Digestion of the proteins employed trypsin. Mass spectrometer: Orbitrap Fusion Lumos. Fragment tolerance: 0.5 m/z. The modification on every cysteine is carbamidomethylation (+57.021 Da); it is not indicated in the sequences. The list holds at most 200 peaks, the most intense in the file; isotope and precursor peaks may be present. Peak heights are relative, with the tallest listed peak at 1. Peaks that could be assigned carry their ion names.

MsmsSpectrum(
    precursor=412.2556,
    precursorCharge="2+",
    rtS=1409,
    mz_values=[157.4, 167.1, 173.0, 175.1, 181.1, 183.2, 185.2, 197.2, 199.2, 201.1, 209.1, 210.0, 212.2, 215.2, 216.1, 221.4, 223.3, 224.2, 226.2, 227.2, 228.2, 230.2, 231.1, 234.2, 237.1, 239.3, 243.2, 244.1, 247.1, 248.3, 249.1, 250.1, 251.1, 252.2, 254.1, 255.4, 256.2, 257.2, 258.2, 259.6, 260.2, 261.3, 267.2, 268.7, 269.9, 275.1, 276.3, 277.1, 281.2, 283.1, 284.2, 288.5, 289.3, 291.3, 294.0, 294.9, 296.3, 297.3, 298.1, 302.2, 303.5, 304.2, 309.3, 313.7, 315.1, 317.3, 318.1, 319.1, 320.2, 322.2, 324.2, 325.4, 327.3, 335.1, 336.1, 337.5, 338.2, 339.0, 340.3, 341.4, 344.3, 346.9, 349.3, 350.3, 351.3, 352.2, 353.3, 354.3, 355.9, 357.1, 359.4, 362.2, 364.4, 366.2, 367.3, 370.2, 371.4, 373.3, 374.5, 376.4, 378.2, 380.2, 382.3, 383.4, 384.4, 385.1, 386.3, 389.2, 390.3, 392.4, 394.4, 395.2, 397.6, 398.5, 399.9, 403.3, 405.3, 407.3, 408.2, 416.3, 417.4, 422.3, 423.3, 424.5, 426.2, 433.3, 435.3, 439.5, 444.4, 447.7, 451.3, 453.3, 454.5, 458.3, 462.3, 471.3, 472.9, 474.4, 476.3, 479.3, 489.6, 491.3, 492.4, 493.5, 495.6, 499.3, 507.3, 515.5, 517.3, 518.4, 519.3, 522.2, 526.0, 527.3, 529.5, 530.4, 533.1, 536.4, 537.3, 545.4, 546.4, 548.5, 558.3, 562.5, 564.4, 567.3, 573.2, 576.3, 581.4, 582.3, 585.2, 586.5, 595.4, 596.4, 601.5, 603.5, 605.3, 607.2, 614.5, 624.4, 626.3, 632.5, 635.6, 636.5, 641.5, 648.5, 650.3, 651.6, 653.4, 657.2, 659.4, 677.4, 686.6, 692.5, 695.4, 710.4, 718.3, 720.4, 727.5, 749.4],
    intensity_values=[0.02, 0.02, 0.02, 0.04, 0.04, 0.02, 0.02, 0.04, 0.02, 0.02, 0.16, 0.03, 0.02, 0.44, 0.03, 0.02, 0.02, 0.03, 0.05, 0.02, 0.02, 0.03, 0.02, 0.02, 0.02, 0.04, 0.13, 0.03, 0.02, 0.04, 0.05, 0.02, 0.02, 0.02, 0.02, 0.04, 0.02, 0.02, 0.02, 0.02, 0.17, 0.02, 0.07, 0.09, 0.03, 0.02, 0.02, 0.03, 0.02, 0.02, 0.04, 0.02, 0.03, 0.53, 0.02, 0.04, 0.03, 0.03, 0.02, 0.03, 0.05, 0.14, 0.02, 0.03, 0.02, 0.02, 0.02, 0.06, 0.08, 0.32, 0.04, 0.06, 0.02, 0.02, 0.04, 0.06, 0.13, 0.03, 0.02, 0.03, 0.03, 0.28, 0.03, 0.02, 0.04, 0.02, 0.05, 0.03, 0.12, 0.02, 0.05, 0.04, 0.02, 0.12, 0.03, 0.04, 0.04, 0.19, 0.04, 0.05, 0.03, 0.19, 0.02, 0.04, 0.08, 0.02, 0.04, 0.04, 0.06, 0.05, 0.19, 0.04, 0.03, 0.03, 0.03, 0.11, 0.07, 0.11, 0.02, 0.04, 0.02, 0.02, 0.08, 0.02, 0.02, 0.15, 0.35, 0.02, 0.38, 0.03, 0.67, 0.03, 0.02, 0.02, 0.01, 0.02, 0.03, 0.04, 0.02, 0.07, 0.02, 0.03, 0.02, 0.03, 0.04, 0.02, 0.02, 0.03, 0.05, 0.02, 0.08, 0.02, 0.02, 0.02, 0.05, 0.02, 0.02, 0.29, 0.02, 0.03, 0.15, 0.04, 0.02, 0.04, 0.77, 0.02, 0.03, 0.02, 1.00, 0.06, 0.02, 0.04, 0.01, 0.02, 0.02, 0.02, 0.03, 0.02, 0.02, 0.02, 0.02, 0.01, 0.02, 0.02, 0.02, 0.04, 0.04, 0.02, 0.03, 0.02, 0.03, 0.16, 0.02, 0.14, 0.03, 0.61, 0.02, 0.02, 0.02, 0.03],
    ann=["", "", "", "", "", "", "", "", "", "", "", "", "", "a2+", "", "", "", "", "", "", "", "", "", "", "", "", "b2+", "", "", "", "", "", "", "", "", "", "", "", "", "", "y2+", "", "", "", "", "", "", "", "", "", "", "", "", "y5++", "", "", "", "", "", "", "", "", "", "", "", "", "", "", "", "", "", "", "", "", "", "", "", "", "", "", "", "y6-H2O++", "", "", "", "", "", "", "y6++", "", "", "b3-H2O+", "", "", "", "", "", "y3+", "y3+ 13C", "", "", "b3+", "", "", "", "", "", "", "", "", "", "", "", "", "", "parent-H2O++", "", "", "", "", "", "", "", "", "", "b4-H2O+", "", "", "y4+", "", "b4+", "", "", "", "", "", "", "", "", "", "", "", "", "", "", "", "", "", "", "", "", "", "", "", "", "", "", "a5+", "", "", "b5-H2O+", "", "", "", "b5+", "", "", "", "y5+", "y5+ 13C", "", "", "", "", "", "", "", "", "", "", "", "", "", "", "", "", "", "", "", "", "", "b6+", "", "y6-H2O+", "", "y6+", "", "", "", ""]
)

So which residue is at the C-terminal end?
Lysine (K).

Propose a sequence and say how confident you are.
LEHALIK
Estimated probability: 0.99

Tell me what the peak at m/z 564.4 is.
m/z 564.4 is b5+: the first 5 residues (LEHAL), charge 1+.